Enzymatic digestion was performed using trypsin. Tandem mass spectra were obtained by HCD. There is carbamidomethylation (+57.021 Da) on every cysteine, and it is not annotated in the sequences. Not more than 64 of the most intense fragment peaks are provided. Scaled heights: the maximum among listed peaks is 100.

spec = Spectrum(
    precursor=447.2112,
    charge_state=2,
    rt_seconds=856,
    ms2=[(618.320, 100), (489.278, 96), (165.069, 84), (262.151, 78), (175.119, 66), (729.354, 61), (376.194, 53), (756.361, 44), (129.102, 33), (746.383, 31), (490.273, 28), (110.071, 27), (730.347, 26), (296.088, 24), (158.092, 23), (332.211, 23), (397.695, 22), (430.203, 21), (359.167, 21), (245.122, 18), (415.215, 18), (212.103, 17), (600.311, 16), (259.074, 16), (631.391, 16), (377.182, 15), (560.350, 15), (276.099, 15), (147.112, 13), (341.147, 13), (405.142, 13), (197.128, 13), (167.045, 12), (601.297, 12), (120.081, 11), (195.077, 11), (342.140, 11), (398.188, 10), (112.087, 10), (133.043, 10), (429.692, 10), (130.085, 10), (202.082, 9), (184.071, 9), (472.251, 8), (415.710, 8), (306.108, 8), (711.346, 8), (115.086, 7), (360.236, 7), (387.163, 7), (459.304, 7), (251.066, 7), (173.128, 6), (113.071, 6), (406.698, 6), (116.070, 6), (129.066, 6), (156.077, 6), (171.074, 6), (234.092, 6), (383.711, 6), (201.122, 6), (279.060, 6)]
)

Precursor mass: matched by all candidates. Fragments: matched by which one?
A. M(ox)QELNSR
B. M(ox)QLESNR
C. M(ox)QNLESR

A; M(ox)QELNSR. b and y ion matches: 8 for A, 5 for B and 5 for C.

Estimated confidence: secure
Assignments: 618.320 = y5+, 489.278 = y4+, 262.151 = y2+, 175.119 = y1+, 729.354 = y6-NH3+, 376.194 = y3+, 746.383 = y6+, 158.092 = y1-NH3+, 359.167 = y3-NH3+, 245.122 = y2-NH3+, 415.215 = parent-CH4SO++, 212.103 = b2-CH4SO+, 600.311 = y5-H2O+, 259.074 = b2-NH3+, 276.099 = b2+, 341.147 = b3-CH4SO+, 405.142 = b3+, 601.297 = y5-NH3+, 112.087 = imm R-NH3, 202.082 = int NS, 184.071 = int NS-H2O, 472.251 = y4-NH3+